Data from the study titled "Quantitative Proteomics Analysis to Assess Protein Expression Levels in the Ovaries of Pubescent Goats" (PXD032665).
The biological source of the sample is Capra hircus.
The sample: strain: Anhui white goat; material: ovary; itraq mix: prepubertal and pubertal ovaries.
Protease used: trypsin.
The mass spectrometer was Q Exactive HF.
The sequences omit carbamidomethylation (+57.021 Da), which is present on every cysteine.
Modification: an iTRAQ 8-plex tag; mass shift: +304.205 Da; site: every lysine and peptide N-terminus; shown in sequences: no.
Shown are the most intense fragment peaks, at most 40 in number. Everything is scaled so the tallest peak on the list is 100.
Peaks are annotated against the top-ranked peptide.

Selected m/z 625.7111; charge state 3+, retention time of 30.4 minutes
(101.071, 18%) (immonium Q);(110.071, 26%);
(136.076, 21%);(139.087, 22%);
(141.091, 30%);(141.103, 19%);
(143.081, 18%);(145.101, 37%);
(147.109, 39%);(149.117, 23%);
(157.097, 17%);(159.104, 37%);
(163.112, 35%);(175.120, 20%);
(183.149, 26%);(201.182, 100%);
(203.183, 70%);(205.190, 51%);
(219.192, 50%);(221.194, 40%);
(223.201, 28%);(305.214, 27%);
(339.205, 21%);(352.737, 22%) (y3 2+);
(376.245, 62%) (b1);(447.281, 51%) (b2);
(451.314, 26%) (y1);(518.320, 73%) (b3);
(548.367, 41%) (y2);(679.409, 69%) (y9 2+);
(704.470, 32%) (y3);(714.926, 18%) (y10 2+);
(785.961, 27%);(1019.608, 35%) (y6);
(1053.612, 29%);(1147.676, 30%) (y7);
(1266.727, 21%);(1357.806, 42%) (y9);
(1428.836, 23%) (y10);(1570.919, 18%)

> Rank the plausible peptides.
AAAPLQTVDRPK
Conf.: 99%

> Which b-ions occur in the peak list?
b1, b2 and b3.

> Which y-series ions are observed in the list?
y1, y2, y3, y6, y7, y9 and y10.

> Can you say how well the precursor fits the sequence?
Referenced to the computed m/z of 625.7139, the error is -4.5 ppm.